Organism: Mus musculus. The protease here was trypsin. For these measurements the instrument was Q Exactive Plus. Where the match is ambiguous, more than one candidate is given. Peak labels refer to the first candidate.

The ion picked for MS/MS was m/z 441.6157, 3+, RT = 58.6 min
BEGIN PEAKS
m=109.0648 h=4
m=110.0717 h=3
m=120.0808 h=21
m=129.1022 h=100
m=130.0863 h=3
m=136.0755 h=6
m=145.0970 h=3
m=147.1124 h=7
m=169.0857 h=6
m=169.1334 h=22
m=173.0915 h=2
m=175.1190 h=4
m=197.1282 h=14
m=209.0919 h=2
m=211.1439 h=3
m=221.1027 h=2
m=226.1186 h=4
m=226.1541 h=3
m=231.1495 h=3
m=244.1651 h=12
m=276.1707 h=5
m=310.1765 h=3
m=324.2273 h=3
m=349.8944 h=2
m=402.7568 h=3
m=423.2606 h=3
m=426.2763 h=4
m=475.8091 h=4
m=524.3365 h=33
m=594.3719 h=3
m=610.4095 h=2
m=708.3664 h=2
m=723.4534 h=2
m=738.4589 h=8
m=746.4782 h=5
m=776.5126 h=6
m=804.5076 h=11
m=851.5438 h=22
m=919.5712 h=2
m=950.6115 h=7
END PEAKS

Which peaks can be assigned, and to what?
120.0808 is imm. F, 129.1022 is y1-H2O, 130.0863 is y1-NH3, 147.1124 is y1, 226.1541 is y2-H2O, 244.1651 is y2, 276.1707 is b2, 349.8944 is y9+++, 426.2763 is y7++, 475.8091 is y8++, 524.3365 is y9++, 594.3719 is int PVIQR, 738.4589 is y6, 851.5438 is y7, 950.6115 is y8

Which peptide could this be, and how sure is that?
FKPVIQRPLPK
Probability: 99%
Next best: none